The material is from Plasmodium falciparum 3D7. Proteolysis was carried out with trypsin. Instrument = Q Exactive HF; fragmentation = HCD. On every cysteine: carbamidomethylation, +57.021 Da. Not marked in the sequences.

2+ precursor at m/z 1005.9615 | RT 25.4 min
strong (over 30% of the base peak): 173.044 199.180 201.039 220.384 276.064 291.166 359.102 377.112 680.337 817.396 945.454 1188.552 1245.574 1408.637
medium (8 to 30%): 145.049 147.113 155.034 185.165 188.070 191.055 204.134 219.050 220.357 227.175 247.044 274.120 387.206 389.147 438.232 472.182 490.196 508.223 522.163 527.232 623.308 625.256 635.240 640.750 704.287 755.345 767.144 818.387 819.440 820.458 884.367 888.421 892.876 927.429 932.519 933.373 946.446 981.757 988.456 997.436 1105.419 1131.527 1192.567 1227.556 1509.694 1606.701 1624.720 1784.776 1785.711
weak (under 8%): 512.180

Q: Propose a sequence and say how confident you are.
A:
#1 IICDTYGGWGAHGGGAFSGK [99%]

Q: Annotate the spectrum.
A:
y1+ 147.113
a2+ 199.180
y2+ 204.134
b2+ 227.175
IC internal 274.120
CD internal 276.064
y3+ 291.166
CDT-H2O internal 359.102
CDT internal 377.112
b3+ 387.206
ICD internal 389.147
y4+ 438.232
ICDT internal 490.196
y7+ 623.308
y8+ 680.337
y16++ 755.345
y9+ 817.396
y18-NH3++ 884.367
y10+ 888.421
y18++ 892.876
y11+ 945.454
prec-NH3++ 997.436
y12+ 1131.527
y13+ 1188.552
y14-H2O+ 1227.556
y14+ 1245.574
y15+ 1408.637
y16+ 1509.694
y17-H2O+ 1606.701
y17+ 1624.720

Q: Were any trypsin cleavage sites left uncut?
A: No missed sites.

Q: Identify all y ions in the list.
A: y1, y2, y3, y4, y7, y8, y9, y10, y11, y12, y13, y14, y15, y16, y17 and y18.

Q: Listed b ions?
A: b2 and b3.